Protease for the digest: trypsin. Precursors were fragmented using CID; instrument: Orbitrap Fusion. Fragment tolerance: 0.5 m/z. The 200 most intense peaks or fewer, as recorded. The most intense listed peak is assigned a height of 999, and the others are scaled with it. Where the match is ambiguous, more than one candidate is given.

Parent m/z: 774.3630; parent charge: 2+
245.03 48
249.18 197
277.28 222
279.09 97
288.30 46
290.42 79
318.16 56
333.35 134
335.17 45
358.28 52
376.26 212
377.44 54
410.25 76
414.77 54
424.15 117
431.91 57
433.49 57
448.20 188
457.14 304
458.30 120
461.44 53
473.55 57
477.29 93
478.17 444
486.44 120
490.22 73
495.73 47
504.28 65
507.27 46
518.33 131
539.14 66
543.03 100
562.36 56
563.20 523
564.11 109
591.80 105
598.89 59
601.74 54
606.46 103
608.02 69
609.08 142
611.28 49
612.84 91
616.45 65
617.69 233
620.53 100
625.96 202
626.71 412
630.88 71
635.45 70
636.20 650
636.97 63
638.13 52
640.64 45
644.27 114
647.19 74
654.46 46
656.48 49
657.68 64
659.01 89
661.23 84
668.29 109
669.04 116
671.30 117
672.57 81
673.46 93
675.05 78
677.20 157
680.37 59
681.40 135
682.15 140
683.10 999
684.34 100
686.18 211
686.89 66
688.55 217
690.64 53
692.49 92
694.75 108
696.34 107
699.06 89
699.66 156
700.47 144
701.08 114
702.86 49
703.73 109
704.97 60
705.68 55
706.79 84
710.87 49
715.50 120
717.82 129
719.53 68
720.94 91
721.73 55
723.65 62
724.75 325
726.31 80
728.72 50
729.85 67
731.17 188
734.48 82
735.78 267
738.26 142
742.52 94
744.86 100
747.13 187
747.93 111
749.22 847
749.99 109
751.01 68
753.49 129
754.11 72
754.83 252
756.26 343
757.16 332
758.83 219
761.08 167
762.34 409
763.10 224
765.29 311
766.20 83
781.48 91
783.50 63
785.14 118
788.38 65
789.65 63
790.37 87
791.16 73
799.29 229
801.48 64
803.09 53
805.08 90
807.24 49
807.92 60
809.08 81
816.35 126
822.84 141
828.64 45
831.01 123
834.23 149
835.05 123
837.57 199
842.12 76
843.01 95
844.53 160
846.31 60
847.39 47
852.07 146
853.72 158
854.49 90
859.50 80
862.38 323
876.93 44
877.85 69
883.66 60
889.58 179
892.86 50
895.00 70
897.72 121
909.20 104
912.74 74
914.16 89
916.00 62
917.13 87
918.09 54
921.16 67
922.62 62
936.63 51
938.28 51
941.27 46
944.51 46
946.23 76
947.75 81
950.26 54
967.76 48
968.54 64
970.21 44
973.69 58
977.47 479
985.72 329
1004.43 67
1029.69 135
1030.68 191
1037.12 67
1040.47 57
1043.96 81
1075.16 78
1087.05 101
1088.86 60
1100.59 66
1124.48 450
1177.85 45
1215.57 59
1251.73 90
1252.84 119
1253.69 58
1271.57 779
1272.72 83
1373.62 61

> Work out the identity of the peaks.
749.22 y6 | 1271.57 y10 | 636.20 y10++ | 563.20 y5 | 977.47 y8 | 1124.48 y9 | 862.38 y7 | 765.29 precursor-H2O++ | 799.29 b6 | 277.28 b2 | 686.18 b5 | 249.18 a2 | 448.20 y4 | 333.35 y3 | 424.15 b3 | 564.11 y5 iso1 | 668.29 b5-H2O | 1272.72 y10 iso1 | 1100.59 b8 | 1373.62 b11 | 1215.57 b9

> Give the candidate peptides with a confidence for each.
* LYFFDLWDDGTR (prob. 99%)

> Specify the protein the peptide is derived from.
Lysine--tRNA ligase (PAPYR_3512, A0ABQ8UMQ7), residues 152 to 163.

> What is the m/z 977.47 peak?
That peak, m/z 977.47, is y8: the last 8 residues (DLWDDGTR), charge 1+.

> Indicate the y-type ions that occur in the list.
y3, y4, y5, y6, y7, y8, y9 and y10.